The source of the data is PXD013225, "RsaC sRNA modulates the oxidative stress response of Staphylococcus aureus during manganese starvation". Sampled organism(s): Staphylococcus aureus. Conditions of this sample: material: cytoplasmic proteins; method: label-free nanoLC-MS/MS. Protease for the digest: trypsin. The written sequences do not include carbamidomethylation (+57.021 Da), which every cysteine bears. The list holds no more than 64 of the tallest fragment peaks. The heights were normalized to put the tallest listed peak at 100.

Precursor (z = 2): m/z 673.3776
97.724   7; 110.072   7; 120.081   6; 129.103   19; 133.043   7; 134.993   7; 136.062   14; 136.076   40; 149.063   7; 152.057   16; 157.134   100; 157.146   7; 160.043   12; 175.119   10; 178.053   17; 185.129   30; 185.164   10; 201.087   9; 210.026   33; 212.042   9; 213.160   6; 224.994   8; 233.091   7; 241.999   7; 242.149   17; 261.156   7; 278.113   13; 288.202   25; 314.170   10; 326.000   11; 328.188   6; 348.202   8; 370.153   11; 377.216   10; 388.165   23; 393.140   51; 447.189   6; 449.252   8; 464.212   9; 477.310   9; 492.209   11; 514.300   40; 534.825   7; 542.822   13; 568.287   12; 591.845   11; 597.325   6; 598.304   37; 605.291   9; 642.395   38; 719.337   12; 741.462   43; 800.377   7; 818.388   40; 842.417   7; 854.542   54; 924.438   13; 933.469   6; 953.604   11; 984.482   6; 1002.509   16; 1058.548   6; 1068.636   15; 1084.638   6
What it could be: {"YNDVLVKPEIR": 0.99}
Calculated mass: 1344.7402 Da
Error: +0.4 ppm
Cleavages seen: 9 of 10
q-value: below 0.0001
Protein match: Tryptophan--tRNA ligase (trpS, P67592)
Position in protein: 166-176
Species: Staphylococcus aureus
Order taken from the database: P8-E9
Identified fragments: {"136.08": "imm(Y)", "175.12": "y1", "278.11": "b2", "288.20": "y2", "328.19": "internal DVL", "393.14": "b3", "464.21": "a4", "477.31": "y8(2+)", "492.21": "b4", "514.30": "y4", "534.83": "y9(2+)", "591.85": "y10(2+)", "605.29": "b5", "642.40": "y5", "741.46": "y6", "854.54": "y7", "953.60": "y8", "1058.55": "b9", "1068.64": "y9"}